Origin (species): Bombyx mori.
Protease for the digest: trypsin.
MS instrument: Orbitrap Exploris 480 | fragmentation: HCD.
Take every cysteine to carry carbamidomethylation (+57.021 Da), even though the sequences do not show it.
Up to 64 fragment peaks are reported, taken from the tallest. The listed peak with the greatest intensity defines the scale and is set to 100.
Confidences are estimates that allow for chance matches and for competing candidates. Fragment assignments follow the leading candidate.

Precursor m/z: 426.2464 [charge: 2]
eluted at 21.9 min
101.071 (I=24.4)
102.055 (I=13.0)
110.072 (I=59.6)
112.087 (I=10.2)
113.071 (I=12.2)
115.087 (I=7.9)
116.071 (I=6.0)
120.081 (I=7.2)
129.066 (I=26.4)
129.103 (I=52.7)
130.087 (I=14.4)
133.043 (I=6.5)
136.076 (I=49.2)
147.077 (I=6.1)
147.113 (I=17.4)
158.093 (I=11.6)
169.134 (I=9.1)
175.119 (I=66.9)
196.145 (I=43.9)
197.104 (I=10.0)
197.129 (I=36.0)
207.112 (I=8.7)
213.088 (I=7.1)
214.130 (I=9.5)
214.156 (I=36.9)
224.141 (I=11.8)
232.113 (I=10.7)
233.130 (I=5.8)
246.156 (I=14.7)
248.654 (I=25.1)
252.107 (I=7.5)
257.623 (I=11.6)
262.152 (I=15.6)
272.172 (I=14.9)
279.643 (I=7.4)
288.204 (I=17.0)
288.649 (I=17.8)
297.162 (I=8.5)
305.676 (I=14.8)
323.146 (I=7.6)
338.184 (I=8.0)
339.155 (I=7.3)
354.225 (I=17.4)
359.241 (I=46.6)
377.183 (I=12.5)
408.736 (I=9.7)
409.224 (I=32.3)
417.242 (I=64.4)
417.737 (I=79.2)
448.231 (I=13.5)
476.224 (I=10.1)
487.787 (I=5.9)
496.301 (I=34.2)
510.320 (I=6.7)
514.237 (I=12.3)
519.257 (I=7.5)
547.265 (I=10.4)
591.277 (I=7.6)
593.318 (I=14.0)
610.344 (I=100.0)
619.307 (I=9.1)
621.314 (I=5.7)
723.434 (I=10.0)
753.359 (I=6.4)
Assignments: 175.119 [y1 +R]; 288.204 [y2 +L]; 359.241 [y3 +A]; 496.301 [y4 +H]; 248.654 [y4++]; 610.344 [y5 +N]; 305.676 [y5++]; 723.434 [y6 +I]; 158.093 [y1-NH3]; 593.318 [y5-NH3]; 297.162 [y5-NH3++]; 224.141 [b2-H2O]; 338.184 [b3-H2O]; 476.224 [b4-NH3]; 547.265 [b5-NH3]; 101.071 [a1]; 214.156 [a2]; 417.242 [p-H2O++]; 417.737 [p-NH3++]; 252.107 [int NH]; 323.146 [int NHA]; 110.072 [imm. H]; 112.087 [imm. R-NH3]
Ranking:
- QINHALR - very strong
Modified residues: none; Monoisotopic mass: 850.4773 Da; Precursor neutral mass: 850.478 Da; Order taken from the database: none